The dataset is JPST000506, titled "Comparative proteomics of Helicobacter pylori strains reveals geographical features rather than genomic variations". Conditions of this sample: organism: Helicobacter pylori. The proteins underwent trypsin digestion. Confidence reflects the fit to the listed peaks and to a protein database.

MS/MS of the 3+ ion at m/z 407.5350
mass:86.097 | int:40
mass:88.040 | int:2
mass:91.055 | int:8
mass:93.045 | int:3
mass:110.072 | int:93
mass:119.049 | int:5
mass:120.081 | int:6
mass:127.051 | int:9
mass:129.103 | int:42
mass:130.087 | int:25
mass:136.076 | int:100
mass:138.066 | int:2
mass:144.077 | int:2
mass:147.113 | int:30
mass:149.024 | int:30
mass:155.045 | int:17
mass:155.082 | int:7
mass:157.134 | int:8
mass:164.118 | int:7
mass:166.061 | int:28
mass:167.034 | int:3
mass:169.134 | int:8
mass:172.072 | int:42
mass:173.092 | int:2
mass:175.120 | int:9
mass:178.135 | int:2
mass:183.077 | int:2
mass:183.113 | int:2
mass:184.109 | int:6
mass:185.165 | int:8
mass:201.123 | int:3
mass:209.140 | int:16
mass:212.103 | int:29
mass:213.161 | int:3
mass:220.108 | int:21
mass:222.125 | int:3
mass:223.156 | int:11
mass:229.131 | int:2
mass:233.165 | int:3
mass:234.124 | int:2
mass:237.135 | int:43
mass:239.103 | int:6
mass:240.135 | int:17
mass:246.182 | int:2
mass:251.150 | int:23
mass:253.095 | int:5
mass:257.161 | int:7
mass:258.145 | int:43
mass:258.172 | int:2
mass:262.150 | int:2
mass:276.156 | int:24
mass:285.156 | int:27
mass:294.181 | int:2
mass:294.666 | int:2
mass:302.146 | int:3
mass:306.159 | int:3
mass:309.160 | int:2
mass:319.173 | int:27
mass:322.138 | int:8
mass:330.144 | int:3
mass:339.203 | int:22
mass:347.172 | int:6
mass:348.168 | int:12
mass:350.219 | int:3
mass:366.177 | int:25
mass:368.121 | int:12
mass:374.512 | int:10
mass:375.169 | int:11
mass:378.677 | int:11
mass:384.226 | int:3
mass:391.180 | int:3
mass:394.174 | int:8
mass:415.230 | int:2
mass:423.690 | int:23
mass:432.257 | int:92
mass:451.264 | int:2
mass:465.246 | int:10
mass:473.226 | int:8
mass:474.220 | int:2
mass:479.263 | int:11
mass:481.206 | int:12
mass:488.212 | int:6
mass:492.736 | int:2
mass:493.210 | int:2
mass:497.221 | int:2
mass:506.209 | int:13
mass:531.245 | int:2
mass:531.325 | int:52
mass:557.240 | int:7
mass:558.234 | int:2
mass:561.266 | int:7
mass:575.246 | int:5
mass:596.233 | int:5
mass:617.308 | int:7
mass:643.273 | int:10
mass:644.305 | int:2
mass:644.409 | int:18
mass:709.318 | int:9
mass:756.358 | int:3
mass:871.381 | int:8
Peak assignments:
147.113 y1
276.156 y2
391.180 y3
506.209 y4
643.273 y5
322.138 y5^2
756.358 y6
378.677 y6^2
871.381 y7
492.736 y8^2
561.266 y9^2
374.512 y9^3
237.135 b2
350.219 b3
465.246 b4
473.226 b8^2
129.103 y1-H2O
130.087 y1-NH3
258.145 y2-H2O
209.140 a2
366.177 internal-HLN[Deamidated]
368.121 internal-HDD
479.263 internal-HLN[Deamidated]L
481.206 internal-N[Deamidated]LHD
86.097 immonium L/I
88.040 immonium D
110.072 immonium H
Match: VHLN[Deamidated]LHDDEK
Assignment confidence: very strong, 99%
Formula: C52H81N15O19 | Error: -0.1 ppm | Explained intensity: 38% | Cleavages seen: 9 of 9 | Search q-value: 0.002 | Protein's organism: Helicobacter pylori | Observed mass: 1219.583 Da